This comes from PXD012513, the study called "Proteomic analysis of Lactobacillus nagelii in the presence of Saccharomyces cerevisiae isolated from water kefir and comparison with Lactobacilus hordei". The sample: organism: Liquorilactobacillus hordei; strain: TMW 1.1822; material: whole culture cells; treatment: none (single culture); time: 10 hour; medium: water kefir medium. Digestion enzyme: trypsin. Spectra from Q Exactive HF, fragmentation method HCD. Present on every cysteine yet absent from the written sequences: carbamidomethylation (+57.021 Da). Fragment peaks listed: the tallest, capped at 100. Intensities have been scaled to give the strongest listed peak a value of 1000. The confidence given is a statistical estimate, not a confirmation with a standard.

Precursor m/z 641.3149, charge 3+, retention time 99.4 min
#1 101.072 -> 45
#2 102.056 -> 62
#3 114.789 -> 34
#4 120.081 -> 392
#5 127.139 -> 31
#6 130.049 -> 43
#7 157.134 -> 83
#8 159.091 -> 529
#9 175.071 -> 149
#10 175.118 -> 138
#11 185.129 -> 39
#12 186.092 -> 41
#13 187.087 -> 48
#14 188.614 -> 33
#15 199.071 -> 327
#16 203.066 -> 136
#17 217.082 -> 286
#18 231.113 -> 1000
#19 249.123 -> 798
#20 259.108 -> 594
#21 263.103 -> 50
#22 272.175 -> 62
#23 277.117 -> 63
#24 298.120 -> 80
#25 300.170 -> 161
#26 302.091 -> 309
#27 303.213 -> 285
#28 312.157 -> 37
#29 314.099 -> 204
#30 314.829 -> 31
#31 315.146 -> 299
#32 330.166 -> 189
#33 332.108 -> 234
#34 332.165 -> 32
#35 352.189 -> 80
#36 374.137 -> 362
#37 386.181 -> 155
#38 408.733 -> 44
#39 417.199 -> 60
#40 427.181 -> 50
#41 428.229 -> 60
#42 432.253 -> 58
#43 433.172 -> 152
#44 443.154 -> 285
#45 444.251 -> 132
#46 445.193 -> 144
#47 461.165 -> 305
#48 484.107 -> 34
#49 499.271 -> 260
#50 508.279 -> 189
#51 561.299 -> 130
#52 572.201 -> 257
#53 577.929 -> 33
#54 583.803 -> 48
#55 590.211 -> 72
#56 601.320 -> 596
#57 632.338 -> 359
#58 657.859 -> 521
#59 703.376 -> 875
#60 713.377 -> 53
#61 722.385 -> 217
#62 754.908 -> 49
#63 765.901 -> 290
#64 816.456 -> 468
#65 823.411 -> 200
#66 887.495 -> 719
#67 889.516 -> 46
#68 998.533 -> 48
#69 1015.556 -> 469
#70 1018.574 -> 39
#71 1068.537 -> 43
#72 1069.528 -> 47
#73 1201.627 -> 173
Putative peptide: EFDSELWQAIAAEEKR [99%]
Calculated monoisotopic mass: 1920.9218 Da | Precursor mass error: +0.6 ppm | Bonds covered: 14 of 15 | Protein match: Serine hydroxymethyltransferase (glyA, A0A3Q8CTA1) | Species: Liquorilactobacillus hordei | Measured neutral mass: 1920.923 Da
Ions assigned: 175.12: y1, 303.21: y2, 432.25: y3, 561.30: y4, 632.34: y5, 703.38: y6, 352.19: y6++, 816.46: y7, 408.73: y7++, 887.50: y8, 444.25: y8++, 1015.56: y9, 508.28: y9++, 1201.63: y10, 601.32: y10++, 657.86: y11++, 722.39: y12++, 765.90: y13++, 823.41: y14++, 277.12: b2, 998.53: y9-NH3, 499.27: y9-H2O++, 713.38: y12-H2O++, 259.11: b2-H2O, 374.14: b3-H2O, 461.17: b4-H2O, 590.21: b5-H2O, 102.06: a1, 249.12: a2, 157.13: int. AI-CO, 175.07: int. DS-CO, 185.13: int. AI, 199.07: int. SE-H2O, 203.07: int. DS, 217.08: int. SE, 263.10: int. FD, 272.18: int. LW-CO, 300.17: int. LW, 312.16: int. SEL-H2O, 314.10: int. DSE-H2O, 315.15: int. WQ, 330.17: int. SEL, 332.11: int. DSE, 386.18: int. WQA, 428.23: int. LWQ, 445.19: int. DSEL, 101.07: imm(Q), 120.08: imm(F), 159.09: imm(W)